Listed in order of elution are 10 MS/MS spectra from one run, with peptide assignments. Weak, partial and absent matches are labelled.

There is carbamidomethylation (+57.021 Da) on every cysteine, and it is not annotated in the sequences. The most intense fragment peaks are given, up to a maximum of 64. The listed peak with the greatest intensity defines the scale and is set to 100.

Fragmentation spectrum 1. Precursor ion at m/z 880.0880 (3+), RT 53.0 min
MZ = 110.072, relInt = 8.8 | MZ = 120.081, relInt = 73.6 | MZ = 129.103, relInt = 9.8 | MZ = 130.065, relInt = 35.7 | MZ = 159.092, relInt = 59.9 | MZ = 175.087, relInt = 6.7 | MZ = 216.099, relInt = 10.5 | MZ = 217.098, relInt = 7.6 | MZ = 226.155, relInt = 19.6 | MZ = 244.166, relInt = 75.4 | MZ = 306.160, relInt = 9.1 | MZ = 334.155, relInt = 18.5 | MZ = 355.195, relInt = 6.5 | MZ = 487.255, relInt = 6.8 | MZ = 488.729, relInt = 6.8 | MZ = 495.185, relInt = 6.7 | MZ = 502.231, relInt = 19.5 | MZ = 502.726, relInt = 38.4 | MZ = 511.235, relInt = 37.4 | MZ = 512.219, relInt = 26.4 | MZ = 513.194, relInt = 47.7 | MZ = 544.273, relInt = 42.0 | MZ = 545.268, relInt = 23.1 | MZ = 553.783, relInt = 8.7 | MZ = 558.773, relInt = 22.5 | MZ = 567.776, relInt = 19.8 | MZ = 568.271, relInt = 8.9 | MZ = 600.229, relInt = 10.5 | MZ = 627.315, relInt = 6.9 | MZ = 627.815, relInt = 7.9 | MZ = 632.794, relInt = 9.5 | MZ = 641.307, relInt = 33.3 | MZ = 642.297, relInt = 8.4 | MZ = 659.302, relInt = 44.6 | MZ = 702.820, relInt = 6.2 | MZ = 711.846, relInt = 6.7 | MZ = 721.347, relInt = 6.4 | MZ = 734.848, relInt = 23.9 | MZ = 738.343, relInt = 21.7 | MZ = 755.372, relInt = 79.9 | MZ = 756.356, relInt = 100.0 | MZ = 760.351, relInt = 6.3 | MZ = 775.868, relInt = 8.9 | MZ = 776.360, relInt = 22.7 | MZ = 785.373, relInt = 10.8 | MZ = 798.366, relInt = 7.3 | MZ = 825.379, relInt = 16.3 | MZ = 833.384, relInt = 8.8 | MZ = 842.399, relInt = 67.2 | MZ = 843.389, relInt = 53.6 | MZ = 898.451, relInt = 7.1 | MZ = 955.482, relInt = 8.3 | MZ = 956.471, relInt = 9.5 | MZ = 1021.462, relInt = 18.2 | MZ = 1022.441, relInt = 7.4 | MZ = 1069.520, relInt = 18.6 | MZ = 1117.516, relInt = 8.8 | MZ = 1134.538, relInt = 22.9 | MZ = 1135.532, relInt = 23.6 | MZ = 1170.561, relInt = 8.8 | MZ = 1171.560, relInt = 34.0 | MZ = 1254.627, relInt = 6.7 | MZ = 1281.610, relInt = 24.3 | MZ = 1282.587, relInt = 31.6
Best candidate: FNGGGHINHSIFWTNLSPN[Deamidated]GGGEPK (confidence 0.80)
Interpreted peaks: y2 at 244.166; y5 at 487.255; y6 at 544.273; y7 at 659.302; y8 at 756.356; y9 at 843.389; y10 at 956.471; y12 at 1171.560; b10 at 1021.462; b10 2+ at 511.235; b11 at 1134.538; b11 2+ at 567.776; b12 at 1281.610; b12 2+ at 641.307; y1-H2O at 129.103; y2-H2O at 226.155; y3-H2O at 355.195; y8-H2O at 738.343; y9-H2O at 825.379; b10-H2O 2+ at 502.231; b10-NH3 2+ at 502.726; b11-NH3 at 1117.516; b11-H2O 2+ at 558.773; b12-NH3 2+ at 632.794; b14-H2O 2+ at 775.868; b14-NH3 2+ at 776.360; b15-NH3 2+ at 833.384; int. TN at 216.099; int. FW-CO at 306.160; int. FW at 334.155; int. PN[Deamidated]GGGE at 513.194; imm(H) at 110.072; imm(F) at 120.081; imm(W) at 159.092; b11 isotope at 1135.532

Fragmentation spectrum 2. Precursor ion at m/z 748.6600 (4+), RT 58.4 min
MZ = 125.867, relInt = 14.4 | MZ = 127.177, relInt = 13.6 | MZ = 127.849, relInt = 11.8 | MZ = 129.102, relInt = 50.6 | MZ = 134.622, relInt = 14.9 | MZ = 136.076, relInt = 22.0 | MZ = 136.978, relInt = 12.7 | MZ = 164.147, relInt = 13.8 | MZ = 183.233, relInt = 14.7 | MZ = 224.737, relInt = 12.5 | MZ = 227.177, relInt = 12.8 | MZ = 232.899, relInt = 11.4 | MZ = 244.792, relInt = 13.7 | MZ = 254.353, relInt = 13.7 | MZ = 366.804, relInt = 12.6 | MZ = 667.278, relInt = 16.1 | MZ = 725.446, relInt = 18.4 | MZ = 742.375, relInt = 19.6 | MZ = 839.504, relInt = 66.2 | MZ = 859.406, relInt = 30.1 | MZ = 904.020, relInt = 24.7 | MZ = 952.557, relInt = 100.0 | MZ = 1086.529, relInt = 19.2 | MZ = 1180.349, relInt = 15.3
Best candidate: AIRESGMNLNPEVEGTLIRVPIPQVTR selected as M+2 (confidence 0.55); AIRESGMNLN[Deamidated]PEVEGTLIRVPIPQVTR selected as M+1 (confidence 0.05)
Interpreted peaks (first sequence): y13 2+ at 725.446; y15 2+ at 839.504; y16 2+ at 904.020; y17 2+ at 952.557; b8 at 859.406; b10 at 1086.529; int. LI at 227.177

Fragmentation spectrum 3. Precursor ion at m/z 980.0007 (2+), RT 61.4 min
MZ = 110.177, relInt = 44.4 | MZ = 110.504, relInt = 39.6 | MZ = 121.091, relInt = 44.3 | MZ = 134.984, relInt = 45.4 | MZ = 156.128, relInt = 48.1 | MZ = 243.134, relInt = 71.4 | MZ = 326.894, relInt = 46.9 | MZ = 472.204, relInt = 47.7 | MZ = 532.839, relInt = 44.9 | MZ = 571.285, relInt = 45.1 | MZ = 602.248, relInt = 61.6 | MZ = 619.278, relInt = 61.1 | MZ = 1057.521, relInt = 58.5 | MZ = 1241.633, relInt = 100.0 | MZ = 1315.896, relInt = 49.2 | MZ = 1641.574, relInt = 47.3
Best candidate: [Acetyl]-TVDNFVALATGEKGFGYK (confidence 0.35)
Interpreted peaks: y5 at 571.285; y10 at 1057.521; y12 at 1241.633; b2 at 243.134; b4 at 472.204; b5 at 619.278; b5-NH3 at 602.248

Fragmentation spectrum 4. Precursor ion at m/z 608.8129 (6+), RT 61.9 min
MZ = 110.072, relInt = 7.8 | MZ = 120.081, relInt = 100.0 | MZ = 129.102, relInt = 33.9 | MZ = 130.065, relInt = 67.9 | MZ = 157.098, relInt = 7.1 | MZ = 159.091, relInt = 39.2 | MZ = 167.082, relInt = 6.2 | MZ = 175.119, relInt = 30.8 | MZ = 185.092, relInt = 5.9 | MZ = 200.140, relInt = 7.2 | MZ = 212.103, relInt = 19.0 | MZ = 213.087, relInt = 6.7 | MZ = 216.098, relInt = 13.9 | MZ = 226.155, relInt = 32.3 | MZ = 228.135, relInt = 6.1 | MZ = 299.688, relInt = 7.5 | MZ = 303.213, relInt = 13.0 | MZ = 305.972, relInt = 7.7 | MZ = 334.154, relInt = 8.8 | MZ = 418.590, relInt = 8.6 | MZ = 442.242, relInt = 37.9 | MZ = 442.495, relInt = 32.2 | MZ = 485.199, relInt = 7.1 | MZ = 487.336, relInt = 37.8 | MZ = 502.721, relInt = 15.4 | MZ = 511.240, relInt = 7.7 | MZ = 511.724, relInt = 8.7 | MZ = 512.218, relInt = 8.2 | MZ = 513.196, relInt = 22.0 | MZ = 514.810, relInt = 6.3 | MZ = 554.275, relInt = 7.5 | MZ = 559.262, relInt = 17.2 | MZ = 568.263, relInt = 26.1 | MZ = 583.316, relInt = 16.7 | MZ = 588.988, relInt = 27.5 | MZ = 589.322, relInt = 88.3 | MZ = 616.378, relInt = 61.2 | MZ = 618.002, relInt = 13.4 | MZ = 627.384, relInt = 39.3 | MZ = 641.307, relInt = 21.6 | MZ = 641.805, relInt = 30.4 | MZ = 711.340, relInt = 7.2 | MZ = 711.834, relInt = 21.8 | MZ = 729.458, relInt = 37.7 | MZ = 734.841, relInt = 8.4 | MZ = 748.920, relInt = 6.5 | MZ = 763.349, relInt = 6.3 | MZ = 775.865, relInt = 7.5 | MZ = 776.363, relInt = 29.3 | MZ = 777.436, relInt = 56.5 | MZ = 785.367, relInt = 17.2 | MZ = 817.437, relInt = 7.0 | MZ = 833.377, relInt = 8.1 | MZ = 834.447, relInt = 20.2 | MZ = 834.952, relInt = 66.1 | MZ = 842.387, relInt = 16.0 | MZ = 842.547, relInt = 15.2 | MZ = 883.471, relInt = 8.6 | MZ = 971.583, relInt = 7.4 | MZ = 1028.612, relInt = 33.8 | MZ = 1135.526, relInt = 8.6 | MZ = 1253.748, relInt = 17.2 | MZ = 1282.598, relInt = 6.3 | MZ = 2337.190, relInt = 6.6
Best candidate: FN[Deamidated]GGGHINHSIFWTNLSPNGGGEPKGELLEAIKR (confidence 0.90); FNGGGHIN[Deamidated]HSIFWTNLSPNGGGEPKGELLEAIKR (confidence 0.05)
Interpreted peaks (first sequence): y1 at 175.119; y2 at 303.213; y4 at 487.336; y5 at 616.378; y6 at 729.458; y7 at 842.547; y8 at 971.583; y9 at 1028.612; y9 2+ at 514.810; y11 at 1253.748; y11 2+ at 627.384; y11 3+ at 418.590; y14 2+ at 748.920; y15 2+ at 777.436; y16 2+ at 834.447; y17 3+ at 588.988; y18 3+ at 618.002; b10 2+ at 511.724; b11 at 1135.526; b11 2+ at 568.263; b12 at 1282.598; b12 2+ at 641.805; b13 2+ at 734.841; b14 2+ at 785.367; b15 2+ at 842.387; y3-NH3 2+ at 200.140; y5-H2O 2+ at 299.688; b10-H2O 2+ at 502.721; b11-H2O 2+ at 559.262; b14-H2O 2+ at 776.363; b15-H2O 2+ at 833.377; int. SP-CO at 157.098; int. SP-H2O at 167.082; int. SP at 185.092; int. PN at 212.103; int. TN at 216.098; int. PK at 226.155; int. IN at 228.135; int. FW at 334.154; imm(H) at 110.072; imm(F) at 120.081; imm(W) at 159.091

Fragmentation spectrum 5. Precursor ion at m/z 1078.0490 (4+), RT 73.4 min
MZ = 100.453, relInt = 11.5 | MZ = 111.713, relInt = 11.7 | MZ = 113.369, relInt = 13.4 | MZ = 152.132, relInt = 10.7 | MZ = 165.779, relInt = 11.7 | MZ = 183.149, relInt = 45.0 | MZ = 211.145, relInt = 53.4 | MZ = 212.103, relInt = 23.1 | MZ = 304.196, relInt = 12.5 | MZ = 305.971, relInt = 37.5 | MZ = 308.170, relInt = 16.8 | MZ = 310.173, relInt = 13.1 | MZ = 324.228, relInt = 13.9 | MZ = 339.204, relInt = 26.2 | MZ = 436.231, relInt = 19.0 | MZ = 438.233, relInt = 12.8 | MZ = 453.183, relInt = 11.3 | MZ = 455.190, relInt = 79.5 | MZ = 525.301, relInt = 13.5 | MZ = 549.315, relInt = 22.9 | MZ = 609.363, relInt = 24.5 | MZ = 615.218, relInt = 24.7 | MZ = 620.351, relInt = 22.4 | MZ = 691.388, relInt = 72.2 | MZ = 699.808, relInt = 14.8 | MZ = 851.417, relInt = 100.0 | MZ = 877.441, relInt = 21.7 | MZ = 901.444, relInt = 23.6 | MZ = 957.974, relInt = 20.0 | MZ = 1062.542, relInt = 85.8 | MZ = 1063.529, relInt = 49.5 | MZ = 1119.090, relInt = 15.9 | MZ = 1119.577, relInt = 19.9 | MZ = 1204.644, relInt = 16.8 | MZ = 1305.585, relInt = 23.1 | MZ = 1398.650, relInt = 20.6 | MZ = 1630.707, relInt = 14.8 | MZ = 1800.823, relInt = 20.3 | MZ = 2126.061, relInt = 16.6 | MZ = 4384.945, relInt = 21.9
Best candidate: GHLQIAACPNQDPLQGTTGLIPLLGIDVW[Oxidation]EHAYYLQYK (confidence 0.30)
Interpreted peaks: y2 at 310.173; y3 at 438.233; y6 at 877.441; y14 at 1800.823; y17 2+ at 1062.542; y18 2+ at 1119.090; b3 at 308.170; b4 at 436.231; b5 at 549.315; b6 at 620.351; b7 at 691.388; b8 at 851.417; b12 at 1305.585; b17 2+ at 901.444; y10-H2O at 1398.650; int. PL-CO at 183.149; int. PL at 211.145; int. PN at 212.103; int. LIP at 324.228; int. PLQ at 339.204; int. PNQD at 455.190; int. PLLGID at 609.363

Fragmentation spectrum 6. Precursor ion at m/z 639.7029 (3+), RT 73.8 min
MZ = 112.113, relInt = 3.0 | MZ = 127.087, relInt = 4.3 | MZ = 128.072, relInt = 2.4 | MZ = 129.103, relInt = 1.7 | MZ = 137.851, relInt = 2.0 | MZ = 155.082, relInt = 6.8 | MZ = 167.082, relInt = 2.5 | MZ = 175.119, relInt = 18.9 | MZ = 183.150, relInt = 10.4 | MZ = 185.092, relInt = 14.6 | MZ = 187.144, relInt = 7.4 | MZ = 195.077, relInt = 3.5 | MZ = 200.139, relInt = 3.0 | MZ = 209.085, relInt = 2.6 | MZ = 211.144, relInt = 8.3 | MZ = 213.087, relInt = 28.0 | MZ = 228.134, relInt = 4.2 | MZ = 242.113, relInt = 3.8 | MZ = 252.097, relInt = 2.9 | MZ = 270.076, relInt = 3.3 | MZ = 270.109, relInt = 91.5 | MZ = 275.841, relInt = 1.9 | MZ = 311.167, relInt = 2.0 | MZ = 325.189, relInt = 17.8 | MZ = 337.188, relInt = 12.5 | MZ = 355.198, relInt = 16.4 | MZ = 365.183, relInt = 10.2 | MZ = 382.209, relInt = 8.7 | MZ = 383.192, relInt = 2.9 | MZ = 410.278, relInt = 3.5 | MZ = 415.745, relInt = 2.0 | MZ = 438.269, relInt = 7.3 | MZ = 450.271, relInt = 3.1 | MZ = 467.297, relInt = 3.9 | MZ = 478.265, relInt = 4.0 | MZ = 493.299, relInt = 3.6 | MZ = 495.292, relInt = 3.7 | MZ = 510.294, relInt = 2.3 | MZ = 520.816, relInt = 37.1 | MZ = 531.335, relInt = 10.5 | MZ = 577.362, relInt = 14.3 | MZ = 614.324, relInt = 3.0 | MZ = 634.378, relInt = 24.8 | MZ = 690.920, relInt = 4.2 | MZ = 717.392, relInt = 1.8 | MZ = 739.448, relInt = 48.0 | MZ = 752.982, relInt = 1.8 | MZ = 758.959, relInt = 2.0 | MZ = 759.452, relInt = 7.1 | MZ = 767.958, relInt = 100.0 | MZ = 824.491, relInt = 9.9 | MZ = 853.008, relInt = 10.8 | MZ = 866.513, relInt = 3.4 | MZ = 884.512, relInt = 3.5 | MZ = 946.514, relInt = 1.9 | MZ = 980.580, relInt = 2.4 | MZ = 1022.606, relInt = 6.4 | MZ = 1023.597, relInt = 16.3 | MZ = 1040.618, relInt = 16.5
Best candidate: [Delta:H(2)C(2)]-EGGLGPLNIPLLADVTRR (confidence 0.85)
Interpreted peaks: y1 at 175.119; y4 at 531.335; y6 at 717.392; y7 2+ at 415.745; y9 at 1040.618; y9 2+ at 520.816; y10 2+ at 577.362; y11 2+ at 634.378; y12 2+ at 690.920; y13 2+ at 739.448; y14 2+ at 767.958; y15 2+ at 824.491; y16 2+ at 853.008; b2 at 213.087; b3 at 270.109; b4 at 383.192; y9-H2O at 1022.606; y9-NH3 at 1023.597; y14-H2O 2+ at 758.959; y14-NH3 2+ at 759.452; b2-H2O at 195.077; b3-H2O at 252.097; b4-H2O at 365.183; a1 at 128.072; a2 at 185.092; a3 at 242.113; a4 at 355.198; int. GP-CO at 127.087; int. GP at 155.082; int. PL-CO at 183.150; int. LN-CO at 200.139; int. PL at 211.144; int. LN at 228.134; int. PLN at 325.189; int. GPLN at 382.209; int. PLNI at 438.269; int. PLLAD at 510.294

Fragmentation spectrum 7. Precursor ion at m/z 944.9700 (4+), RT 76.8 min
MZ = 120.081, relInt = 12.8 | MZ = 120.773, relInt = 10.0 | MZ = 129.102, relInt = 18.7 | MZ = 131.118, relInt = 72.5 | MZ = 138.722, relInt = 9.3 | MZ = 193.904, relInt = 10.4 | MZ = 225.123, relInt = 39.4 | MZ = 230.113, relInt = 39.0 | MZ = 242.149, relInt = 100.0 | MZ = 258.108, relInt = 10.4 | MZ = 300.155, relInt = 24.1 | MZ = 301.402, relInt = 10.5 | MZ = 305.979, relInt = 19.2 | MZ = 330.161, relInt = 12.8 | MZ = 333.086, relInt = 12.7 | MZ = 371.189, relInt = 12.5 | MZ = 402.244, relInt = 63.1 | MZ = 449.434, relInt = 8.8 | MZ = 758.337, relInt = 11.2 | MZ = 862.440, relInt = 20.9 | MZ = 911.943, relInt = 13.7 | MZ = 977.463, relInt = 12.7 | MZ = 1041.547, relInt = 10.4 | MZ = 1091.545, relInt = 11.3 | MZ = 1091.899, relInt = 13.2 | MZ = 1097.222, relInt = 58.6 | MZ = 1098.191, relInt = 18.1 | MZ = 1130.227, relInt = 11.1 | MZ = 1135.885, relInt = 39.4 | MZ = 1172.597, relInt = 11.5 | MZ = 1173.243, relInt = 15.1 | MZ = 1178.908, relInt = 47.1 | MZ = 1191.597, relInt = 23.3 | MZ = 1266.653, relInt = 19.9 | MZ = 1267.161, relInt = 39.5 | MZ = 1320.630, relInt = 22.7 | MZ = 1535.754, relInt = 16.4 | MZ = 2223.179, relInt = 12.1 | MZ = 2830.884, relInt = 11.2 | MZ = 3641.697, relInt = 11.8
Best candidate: IQEDPSLCGDKPSISAVTVELSKETLDTMLDGLGR selected as M+2 (confidence 0.90)
Interpreted peaks: y4 at 402.244; y8 at 862.440; y9 at 977.463; y11 at 1191.597; y12 at 1320.630; y14 at 1535.754; y24 2+ at 1266.653; y31 3+ at 1097.222; b2 at 242.149; b3 at 371.189; b2-NH3 at 225.123; int. QE-CO at 230.113; int. QE at 258.108; int. TVE at 330.161; int. CGD at 333.086; y24 2+ isotope at 1267.161

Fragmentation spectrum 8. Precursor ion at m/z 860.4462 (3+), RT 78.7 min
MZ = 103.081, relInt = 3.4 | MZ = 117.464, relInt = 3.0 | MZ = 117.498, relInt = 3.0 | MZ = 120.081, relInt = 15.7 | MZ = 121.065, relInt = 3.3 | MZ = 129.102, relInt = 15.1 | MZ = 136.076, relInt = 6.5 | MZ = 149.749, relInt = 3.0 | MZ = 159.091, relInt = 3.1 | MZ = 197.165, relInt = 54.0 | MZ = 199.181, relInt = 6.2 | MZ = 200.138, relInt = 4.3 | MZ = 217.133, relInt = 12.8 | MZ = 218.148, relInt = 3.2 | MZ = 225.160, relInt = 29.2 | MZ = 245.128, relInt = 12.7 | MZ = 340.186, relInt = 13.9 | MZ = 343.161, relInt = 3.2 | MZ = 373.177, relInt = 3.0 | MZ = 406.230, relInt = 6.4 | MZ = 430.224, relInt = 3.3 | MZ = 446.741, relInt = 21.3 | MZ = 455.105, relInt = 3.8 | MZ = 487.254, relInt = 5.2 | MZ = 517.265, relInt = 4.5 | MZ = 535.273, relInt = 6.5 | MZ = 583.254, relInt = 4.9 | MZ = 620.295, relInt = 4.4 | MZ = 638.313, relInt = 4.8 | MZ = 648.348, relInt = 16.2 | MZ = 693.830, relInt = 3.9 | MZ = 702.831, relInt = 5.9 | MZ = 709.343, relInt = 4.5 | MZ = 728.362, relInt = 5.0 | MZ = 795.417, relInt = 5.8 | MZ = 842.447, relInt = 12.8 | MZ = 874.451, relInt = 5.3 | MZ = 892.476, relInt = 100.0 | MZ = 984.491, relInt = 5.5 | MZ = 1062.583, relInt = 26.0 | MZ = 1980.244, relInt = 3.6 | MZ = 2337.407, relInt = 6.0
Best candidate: [Delta:H(2)C(2)]-VVDNTTAKEFADSLGIPFLETSAK (confidence 0.40)
Interpreted peaks: y2 at 218.148; y4 at 406.230; y5 at 535.273; y6 at 648.348; y7 at 795.417; y8 at 892.476; y8 2+ at 446.741; y10 at 1062.583; b2 at 225.160; b3 at 340.186; b9 at 984.491; b13 2+ at 702.831; y1-H2O at 129.102; y2-H2O at 200.138; y5-H2O at 517.265; y8-H2O at 874.451; b6-H2O at 638.313; b7-H2O at 709.343; b13-H2O 2+ at 693.830; a2 at 197.165; int. PF-CO at 217.133; int. PF at 245.128; int. PFLE at 487.254; imm(F) at 120.081

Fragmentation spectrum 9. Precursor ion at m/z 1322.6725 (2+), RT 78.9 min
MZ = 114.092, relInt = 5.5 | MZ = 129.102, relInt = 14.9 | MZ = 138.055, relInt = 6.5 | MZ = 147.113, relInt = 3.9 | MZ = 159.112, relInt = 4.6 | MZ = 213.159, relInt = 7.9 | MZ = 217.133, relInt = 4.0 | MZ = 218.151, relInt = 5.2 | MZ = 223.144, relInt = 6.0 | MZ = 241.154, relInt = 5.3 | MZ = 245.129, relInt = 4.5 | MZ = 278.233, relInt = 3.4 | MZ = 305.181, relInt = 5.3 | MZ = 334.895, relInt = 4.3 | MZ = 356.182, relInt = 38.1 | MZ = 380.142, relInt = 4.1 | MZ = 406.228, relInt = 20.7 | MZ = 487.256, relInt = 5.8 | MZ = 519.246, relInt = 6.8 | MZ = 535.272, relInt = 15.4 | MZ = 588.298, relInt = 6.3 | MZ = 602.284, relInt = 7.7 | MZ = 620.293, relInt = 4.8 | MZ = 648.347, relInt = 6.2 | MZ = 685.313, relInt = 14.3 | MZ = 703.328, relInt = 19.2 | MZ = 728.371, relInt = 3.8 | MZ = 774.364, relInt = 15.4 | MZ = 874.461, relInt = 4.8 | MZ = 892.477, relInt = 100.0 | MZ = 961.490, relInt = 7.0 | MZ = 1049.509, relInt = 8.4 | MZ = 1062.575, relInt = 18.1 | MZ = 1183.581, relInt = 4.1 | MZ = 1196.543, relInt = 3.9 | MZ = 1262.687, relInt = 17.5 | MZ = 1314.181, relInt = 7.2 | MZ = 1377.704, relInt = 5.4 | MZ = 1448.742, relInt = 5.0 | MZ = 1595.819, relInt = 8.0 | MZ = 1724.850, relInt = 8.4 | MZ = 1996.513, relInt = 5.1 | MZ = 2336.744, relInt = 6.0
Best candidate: [Acetyl]-VVDYTTAKEFADSLGIPFLETSAK (confidence 0.90)
Interpreted peaks: y1 at 147.113; y2 at 218.151; y3 at 305.181; y4 at 406.228; y5 at 535.272; y6 at 648.347; y8 at 892.477; y10 at 1062.575; y12 at 1262.687; y13 at 1377.704; y14 at 1448.742; y15 at 1595.819; y16 at 1724.850; b2 at 241.154; b3 at 356.182; b4 at 519.246; b5 at 620.293; b9 at 1049.509; y1-H2O at 129.102; y8-H2O at 874.461; b2-H2O at 223.144; b5-H2O at 602.284; b6-H2O at 703.328; b7-H2O at 774.364; a1 at 114.092; a2 at 213.159; parent-NH3 2+ at 1314.181; int. PF-CO at 217.133; int. PF at 245.129; int. DYT at 380.142; int. PFLE at 487.256; int. PFLET at 588.298

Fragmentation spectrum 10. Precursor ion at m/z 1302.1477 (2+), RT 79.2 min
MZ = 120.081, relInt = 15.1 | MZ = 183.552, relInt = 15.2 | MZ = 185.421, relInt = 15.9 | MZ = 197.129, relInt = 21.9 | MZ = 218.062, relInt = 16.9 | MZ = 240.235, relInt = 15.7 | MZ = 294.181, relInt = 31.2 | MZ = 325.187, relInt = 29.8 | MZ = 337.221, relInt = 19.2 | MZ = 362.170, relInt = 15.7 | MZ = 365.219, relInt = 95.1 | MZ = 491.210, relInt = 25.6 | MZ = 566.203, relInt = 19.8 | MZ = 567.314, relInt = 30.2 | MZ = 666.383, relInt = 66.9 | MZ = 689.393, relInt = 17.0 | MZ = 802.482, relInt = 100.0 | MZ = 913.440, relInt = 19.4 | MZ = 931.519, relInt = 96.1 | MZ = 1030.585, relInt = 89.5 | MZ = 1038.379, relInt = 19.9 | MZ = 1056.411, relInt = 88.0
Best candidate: [Delta:H(2)C(2)]-LGPAPLNLEVPTYEFTSDDMVIVG (confidence 0.40)
Interpreted peaks: b2 at 197.129; b3 at 294.181; b4 at 365.219; b7 at 689.393; b8 at 802.482; b9 at 931.519; b10 at 1030.585; a4 at 337.221; int. PLN at 325.187; int. PTY at 362.170; int. PTYE at 491.210; int. PLNLE at 567.314; int. PLNLEV at 666.383; imm(F) at 120.081

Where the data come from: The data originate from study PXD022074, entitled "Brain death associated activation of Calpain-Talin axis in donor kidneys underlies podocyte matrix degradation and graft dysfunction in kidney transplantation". The material is from Homo sapiens. Sample conditions: run type: fraction series; material: kidney cortex biopsy, pooled; fraction: gel slice 20. Protease for the digest: trypsin. The experiment used Q Exactive HF as its mass spectrometer.